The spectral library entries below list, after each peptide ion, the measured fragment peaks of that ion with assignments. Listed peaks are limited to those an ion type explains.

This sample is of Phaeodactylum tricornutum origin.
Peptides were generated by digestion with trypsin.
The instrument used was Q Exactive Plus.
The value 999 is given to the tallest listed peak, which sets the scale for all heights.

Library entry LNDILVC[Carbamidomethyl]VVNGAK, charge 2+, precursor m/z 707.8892
129.102/551 "y(1)-H2O",130.085/134 "y(1)-NH3",147.112/223 "y(1)"
200.139/178 "a(2)",201.122/159 "y(2)-NH3",211.106/121 "b(2)-NH3"
228.134/361 "b(2)",275.170/112 "y(3)",326.133/150 "b(3)-NH3"
343.159/999 "b(3)",359.172/106 "int. VC[Carbamidomethyl]V",373.188/98 "int. LVC[Carbamidomethyl]"
389.212/232 "y(4)",428.249/110 "a(4)",456.244/206 "b(4)"
488.280/191 "y(5)",587.350/110 "y(6)",747.380/411 "y(7)"
846.445/405 "y(8)",959.528/411 "y(9)",1187.637/85 "y(11)"
Estimated probability: 99%

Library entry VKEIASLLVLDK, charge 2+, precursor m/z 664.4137
102.055/29 "Imm-E",129.102/999 "y(1)-H2O",130.086/61 "y(1)-NH3"
147.112/112 "y(1)",211.143/27 "b(2)-NH3",228.170/138 "b(2)"
254.148/23 "int. IAS-H2O",262.139/79 "y(2)",272.159/22 "int. IAS"
314.206/33 "int. SLL",339.201/33 "b(3)-H2O",357.212/124 "b(3)"
371.229/33 "b(7)++",375.223/98 "y(3)",385.243/49 "y(7)-H2O++"
413.277/20 "int. SLLV",474.292/75 "y(4)",587.373/52 "y(5)"
614.878/89 "y(11)++",700.458/30 "y(6)",787.490/66 "y(7)"
854.531/22 "b(8)",858.526/138 "y(8)",971.610/110 "y(9)"
1082.641/22 "y(10)-H2O",1100.654/195 "y(10)"
Estimated probability: 99%

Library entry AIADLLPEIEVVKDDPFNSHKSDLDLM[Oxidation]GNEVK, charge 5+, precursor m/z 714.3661
246.180/196 "y(2)",256.164/110 "b(3)",300.154/999 "int. IAD"
340.186/249 "int. LPE",342.202/162 "int. DLL",371.191/279 "b(4)"
413.238/145 "int. IADL",456.280/85 "a(5)",469.228/308 "int. PEIE"
484.277/156 "b(5)",546.286/281 "y(5)",568.296/315 "int. PEIEV"
667.367/150 "int. PEIEVV",693.321/245 "y(6)",711.357/93 "int. PFNSHK"
806.405/175 "y(7)",851.908/100 "y(15)++",915.791/99 "y(24)+++"
941.967/187 "y(17)-CH4SO++",942.468/244 "y(17)-CH4SO++ iso1",965.461/94 "y(17)-NH3++"
973.966/372 "y(17)++",991.155/595 "y(26)+++",1025.515/352 "b(19)-NH3++"
1034.509/103 "y(9)",1088.993/113 "y(19)++",1121.033/100 "y(20)-CH4SO++"
1153.036/142 "y(20)++",1153.547/237 "y(20)++ iso1",1202.582/175 "y(21)++"
1236.577/253 "y(11)",1364.652/125 "y(12)"
Estimated probability: 99%

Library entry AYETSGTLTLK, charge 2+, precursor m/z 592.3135
84.044/74 "Imm-E-H2O",84.081/121 "Imm-K-NH3",86.096/262 "Imm-L/I"
102.055/75 "Imm-E",129.101/202 "y(1)-H2O",130.085/45 "y(1)-NH3"
136.075/778 "Imm-Y",147.112/111 "y(1)",159.076/19 "int. GT"
187.142/23 "int. TL-CO",197.127/20 "int. TL-H2O",207.111/999 "a(2)"
213.085/42 "int. ET-H2O",215.138/32 "int. TL",231.095/20 "int. ET"
235.106/295 "b(2)",242.184/15 "y(2)-H2O",260.195/55 "y(2)"
265.116/76 "int. YE-CO",293.111/55 "int. YE",351.212/16 "y(7)-H2O++"
361.242/116 "y(3)",364.148/31 "b(3)",373.208/14 "int. GTLT"
474.325/48 "y(4)",575.373/26 "y(5)",632.394/95 "y(6)"
701.421/14 "y(7)-H2O",719.424/135 "y(7)",802.463/28 "y(8)-H2O"
820.471/229 "y(8)",931.503/88 "y(9)-H2O",949.513/208 "y(9)"
Estimated probability: 99%

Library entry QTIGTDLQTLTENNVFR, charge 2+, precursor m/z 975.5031
159.075/107 "int. GT",171.112/57 "int. IG",175.118/422 "y(1)"
187.143/108 "int. TI-CO",197.128/55 "int. TI-H2O",202.118/138 "a(2)"
212.102/643 "b(2)-H2O",213.086/140 "b(2)-NH3",215.138/58 "int. TI"
229.117/57 "int. DL",230.113/430 "b(2)",242.147/66 "int. LQ"
256.092/170 "int. GTD-H2O",274.102/128 "int. GTD",322.186/279 "y(2)"
325.185/335 "b(3)-H2O",326.168/127 "b(3)-NH3",343.194/129 "b(3)"
383.192/175 "b(4)-NH3",387.186/279 "int. IGTD",421.254/61 "y(3)"
484.240/115 "b(5)-NH3",535.298/83 "y(4)",598.281/261 "b(6)-H2O"
649.342/357 "y(5)",711.366/146 "b(7)-H2O",778.380/268 "y(6)"
879.429/829 "y(7)",966.497/300 "parent-H2O++",992.514/563 "y(8)"
1075.553/106 "y(9)-H2O",1093.561/999 "y(9)",1203.611/122 "y(10)-H2O"
1204.599/278 "y(10)-NH3",1221.619/615 "y(10)",1334.700/478 "y(11)"
1449.720/399 "y(12)",1550.776/133 "y(13)",1551.782/159 "y(13) iso1"
1607.796/737 "y(14)",1720.885/276 "y(15)"
Estimated probability: 99%

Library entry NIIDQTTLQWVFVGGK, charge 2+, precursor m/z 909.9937
129.102/191 "y(1)-H2O",130.085/38 "y(1)-NH3",147.112/121 "y(1)"
159.091/43 "Imm-W",186.124/28 "y(2)-H2O",200.138/999 "a(2)"
201.123/87 "int. ID-CO",204.133/89 "y(2)",216.096/31 "int. DQ-CO"
228.133/683 "b(2)",229.118/90 "int. ID",242.150/37 "int. LQ"
244.092/78 "int. DQ",261.155/482 "y(3)",341.216/168 "b(3)"
343.199/29 "y(4)-NH3",357.174/36 "int. IDQ",360.221/185 "y(4)"
507.290/366 "y(5)",606.361/142 "y(6)",792.435/156 "y(7)"
903.463/38 "y(8)-NH3",920.497/90 "y(8)",1033.580/35 "y(9)"
1134.626/94 "y(10)",1235.669/45 "y(11)",1346.709/34 "y(12)-NH3"
1478.758/70 "y(13)",1479.749/97 "y(13) iso1",1591.832/40 "y(14)"
Estimated probability: 99%